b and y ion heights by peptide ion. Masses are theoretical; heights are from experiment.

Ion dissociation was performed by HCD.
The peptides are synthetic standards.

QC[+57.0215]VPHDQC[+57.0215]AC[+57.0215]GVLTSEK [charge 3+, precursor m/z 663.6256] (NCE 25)
147.113	18	y1
276.155	5	y2
289.096	12	b2
363.187	10	y3
369.155	4	b6(2+)
388.165	7	b3
433.185	12	b7(2+)
447.223	11	y8(2+)
464.235	14	y4
513.200	7	b8(2+)
548.719	6	b9(2+)
562.757	4	y10(2+)
577.319	43	y5
676.388	9	y6
733.409	67	y7
752.830	8	y13(2+)
801.356	100	y14(2+)
850.890	25	y15(2+)
893.440	59	y8
930.906	12	y16(2+)
964.477	29	y9
1025.393	5	b8
1124.507	7	y10
1252.566	4	y11
1367.593	4	y12

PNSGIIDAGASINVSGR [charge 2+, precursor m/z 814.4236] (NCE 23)
175.119	7	y1
212.103	23	b2
232.140	8	y2
299.135	7	b3
319.172	22	y3
356.156	6	b4
469.241	56	b5
532.284	20	y5
582.325	33	b6
645.368	7	y6
697.352	38	b7
768.389	19	b8
803.437	20	y8
860.458	70	y9
896.447	7	b10
931.496	52	y10
1046.522	64	y11
1159.607	100	y12
1329.712	10	y14
1416.744	18	y15

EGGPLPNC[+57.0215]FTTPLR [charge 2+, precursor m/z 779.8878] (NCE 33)
175.119	11	y1
187.071	2	b2
244.093	4	b3
288.203	2	y2
341.146	6	b4
385.256	26	y3
454.230	7	b5
486.303	11	y4
553.277	39	y9(2+)
587.351	13	y5
609.819	2	y10(2+)
658.345	1	y11(2+)
665.325	1	b7
686.856	1	y12(2+)
734.420	14	y6
894.450	27	y7
1008.493	11	y8
1105.546	100	y9
1218.630	4	y10

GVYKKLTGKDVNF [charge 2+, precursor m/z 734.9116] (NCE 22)
280.129	24	y2
379.198	11	y3
575.335	17	y10(2+)
576.350	15	b5
595.351	56	b11(2+)
652.372	100	b12(2+)
656.867	29	y11(2+)
679.341	24	y6
689.434	18	b6
780.389	27	y7
790.482	20	b7
893.473	21	y8
975.599	18	b9
1021.568	26	y9
1090.625	15	b10
1189.694	27	b11

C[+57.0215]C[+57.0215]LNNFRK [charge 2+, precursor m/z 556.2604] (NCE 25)
147.113	15	y1
303.214	8	y2
321.069	61	b2
434.153	29	b3
450.282	10	y3
476.245	16	y7(2+)
483.208	11	b7(2+)
564.325	18	y4
678.368	73	y5
791.452	100	y6
965.408	17	b7

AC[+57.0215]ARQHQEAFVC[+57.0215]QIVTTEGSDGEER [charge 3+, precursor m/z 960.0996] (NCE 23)
175.119	6	y1
304.162	13	y2
526.738	27	b9(2+)
600.272	31	b10(2+)
649.807	51	b11(2+)
729.822	15	b12(2+)
749.306	44	y7
793.851	73	b13(2+)
850.393	76	b14(2+)
852.389	19	b7
878.349	28	y8
899.927	72	b15(2+)
950.451	30	b16(2+)
979.396	44	y9
1065.496	13	b18(2+)
1080.444	77	y10
1179.512	100	y11
1199.537	12	b10
1292.596	22	y12
1298.606	24	b11
1580.686	11	y14

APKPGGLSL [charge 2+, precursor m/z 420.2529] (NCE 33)
132.102	87	y1
169.097	17	b2
219.134	100	y2
297.192	65	b3
354.706	3	b8(2+)
384.734	31	y8(2+)
508.288	26	b6
543.314	49	y6
621.372	61	b7
671.409	34	y7
708.404	27	b8
768.461	19	y8

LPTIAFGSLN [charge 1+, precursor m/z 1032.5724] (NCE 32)
133.061	8	y1
211.144	21	b2
246.145	11	y2
312.192	100	b3
390.198	7	y4
425.276	38	b4
496.313	63	b5
537.267	28	y5
608.304	23	y6
643.381	25	b6
700.403	19	b7
721.388	5	y7
787.435	22	b8
900.519	7	b9

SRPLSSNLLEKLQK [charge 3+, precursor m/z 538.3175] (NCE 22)
147.113	34	y1
244.140	12	b2
258.679	11	y4(2+)
275.171	11	y2
323.200	5	y5(2+)
371.696	21	b7(2+)
379.742	24	y6(2+)
388.255	10	y3
428.238	63	b8(2+)
436.284	16	y7(2+)
454.277	6	b4
484.780	22	b9(2+)
493.306	8	y8(2+)
516.350	14	y4
536.822	7	y9(2+)
541.309	12	b5
549.301	12	b10(2+)
613.349	7	b11(2+)
628.341	18	b6
645.393	76	y5
669.891	25	b12(2+)
685.406	31	y12(2+)
733.920	40	b13(2+)
742.384	82	b7
758.477	100	y6
855.468	42	b8
871.561	11	y7
968.552	8	b9
1097.595	10	b10